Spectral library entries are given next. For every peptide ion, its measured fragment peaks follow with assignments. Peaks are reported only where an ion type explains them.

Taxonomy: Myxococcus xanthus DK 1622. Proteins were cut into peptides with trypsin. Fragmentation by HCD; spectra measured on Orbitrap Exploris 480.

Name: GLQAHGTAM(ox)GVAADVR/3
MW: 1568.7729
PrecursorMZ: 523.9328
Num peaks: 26
274.1875 80 y_2
299.1720 6 b_3
389.2145 9 y_3
442.2126 4 b_9^2+
460.2511 21 y_4
470.7203 7 b_10^2+
502.5998 4 precursor-CH4SO^3+
507.2630 8 b_5
531.2886 100 y_5
568.7970 4 y_12-CH4SO^2+
591.2924 7 b_13^2+
600.7901 3 y_12^2+
604.3095 7 y_13-CH4SO^2+
627.3066 3 y_13-H2O^2+
630.3607 8 y_6
636.3095 4 y_13^2+
647.3278 3 b_7-H2O
665.3362 7 b_7
687.3794 37 y_7
691.3342 12 y_14-H2O^2+
700.3355 5 y_14^2+
736.3732 19 b_8
819.4089 4 b_9-CH4SO
876.4322 4 b_10-CH4SO
883.4109 10 b_9
940.4319 24 b_10
Certainty: confident, 99%

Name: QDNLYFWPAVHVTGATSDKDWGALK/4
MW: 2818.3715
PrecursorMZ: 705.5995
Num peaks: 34
268.1653 6 int(PAV)
283.1435 15 int(YF-CO)
306.1602 15 int(FW-CO)
311.1386 10 int(YF)
334.1541 13 int(FW)
341.1097 37 b_3-NH3
358.1326 10 b_3
405.2255 7 int(PAVH)
454.1914 18 b_4-NH3
471.2210 8 b_4
504.2931 8 int(PAVHV)
529.2718 8 y_15^3+
574.3339 11 y_5
617.2596 11 b_5-NH3
618.3250 62 y_18^3+
618.6575 77 y_18^3+ isotope
680.3533 23 y_19^3+
680.6843 32 y_19^3+ isotope
689.3689 9 y_6
701.1031 22 precursor-H2O^4+
701.3499 31 precursor-NH3^4+
701.5984 35 precursor-NH3^4+ isotope
724.8727 10 y_14^2+
763.3436 15 b_6-H2O
783.7272 7 y_21^3+
793.4022 28 y_15^2+
842.9366 11 y_16^2+
878.4560 12 y_17^2+
926.9823 100 y_18^2+
1020.0254 18 y_19^2+
1093.5663 6 y_20^2+
1094.0648 11 y_20^2+ isotope
1175.0856 6 y_21^2+
1349.6650 12 y_13
Certainty: confident, 99%

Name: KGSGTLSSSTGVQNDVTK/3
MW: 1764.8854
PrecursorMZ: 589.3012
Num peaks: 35
307.1700 8 b_7-H2O^2+
316.1743 8 b_7^2+
343.6778 6 y_6-H2O^2+
347.2293 7 y_3
350.6848 10 b_8-H2O^2+
352.6838 14 y_6^2+
394.2022 6 b_9-H2O^2+
402.2124 10 y_7^2+
431.2286 11 b_5
444.7258 10 b_10-H2O^2+
457.2043 6 int(VQND)
462.2584 9 y_4
473.2366 15 b_11-H2O^2+
481.2526 10 y_9^2+
524.7623 7 y_10^2+
544.3098 22 b_6
576.2997 39 y_5
613.3278 16 b_7-H2O
631.3441 17 b_7
686.3476 17 y_6-H2O
687.3333 34 y_6-NH3
700.3638 16 b_8-H2O
704.3576 100 y_6
718.3734 30 b_8
787.3959 23 b_9-H2O
803.4257 26 y_7
805.4073 19 b_9
843.4261 15 y_8-NH3
860.4476 79 y_8
906.4522 13 b_10
945.4626 10 b_11-H2O
961.4969 21 y_9
963.4749 52 b_11
1048.5321 7 y_10
1062.5405 9 b_12
Certainty: confident, 99%

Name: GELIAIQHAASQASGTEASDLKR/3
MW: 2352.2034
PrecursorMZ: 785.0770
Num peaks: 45
272.1613 8 a_3
300.1557 100 b_3
303.2149 7 y_2
385.2445 11 a_4
413.2408 22 b_4
416.2990 14 y_3
456.2848 9 a_5
460.2482 11 y_8^2+
484.2776 23 b_5
488.7577 14 y_9^2+
532.2724 22 y_10^2+
567.7932 8 y_11^2+
597.3678 9 b_6
618.3594 19 y_5
645.8435 12 b_13^2+
675.3382 10 y_13^2+
685.3594 14 y_20^3+
689.3939 33 y_6
723.0540 12 y_21^3+
746.3728 11 y_15^2+
779.0778 8 precursor-H2O^3+
779.4059 27 precursor-NH3^3+
814.9030 30 y_16^2+
818.4394 31 y_7
869.9324 9 y_17-H2O^2+
870.4222 24 y_17-NH3^2+
878.9347 22 y_17^2+
919.4835 18 y_8
933.5110 9 b_9
935.4780 34 y_18^2+
961.9853 11 y_19-H2O^2+
962.4846 22 y_19-NH3^2+
970.9946 90 y_19^2+
976.5080 48 y_9
1004.5543 21 b_10
1027.5400 31 y_20^2+
1045.5308 7 y_10-H2O
1063.5402 58 y_10
1084.0837 11 y_21^2+
1091.5953 8 b_11
1134.5765 29 y_11
1219.6410 9 b_12
1290.6907 11 b_13
1349.6639 10 y_13
1420.6995 11 y_14
Certainty: confident, 99%

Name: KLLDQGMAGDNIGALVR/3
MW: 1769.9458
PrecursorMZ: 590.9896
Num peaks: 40
257.1611 2 y_2-NH3
274.1880 4 y_2
287.0998 4 int(GDN)
299.6809 1 b_5^2+
301.1161 1 int(DQG)
314.7083 1 y_6^2+
328.1927 1 b_6^2+
355.2718 3 b_3
358.1364 3 int(AGDN)
370.2456 1 y_3-NH3
387.2719 8 y_3
393.7148 1 b_7^2+
432.1552 1 int(DQGM)
449.2404 1 y_9-NH3^2+
458.3086 9 y_4
470.2975 3 b_4
498.3069 1 y_5-NH3
515.3306 100 y_5
572.2784 4 b_11^2+
585.3172 4 precursor-NH3^3+
598.3570 2 b_5
628.4158 9 y_6
628.8215 5 b_12^2+
637.3692 1 b_6-H2O
655.3783 12 b_6
725.4257 2 y_7-NH3
742.4568 6 y_7
768.4016 1 b_7-H2O
769.3967 2 b_7-NH3
786.4171 14 b_7
840.4528 3 y_8-NH3
857.4623 10 b_8
897.4776 7 y_9-NH3
914.4979 10 y_9
968.5151 4 y_10-NH3
985.5391 4 y_10
1029.5034 11 b_10
1125.5312 2 b_11-H2O
1126.5157 4 b_11-NH3
1143.5468 25 b_11
Certainty: confident, 99%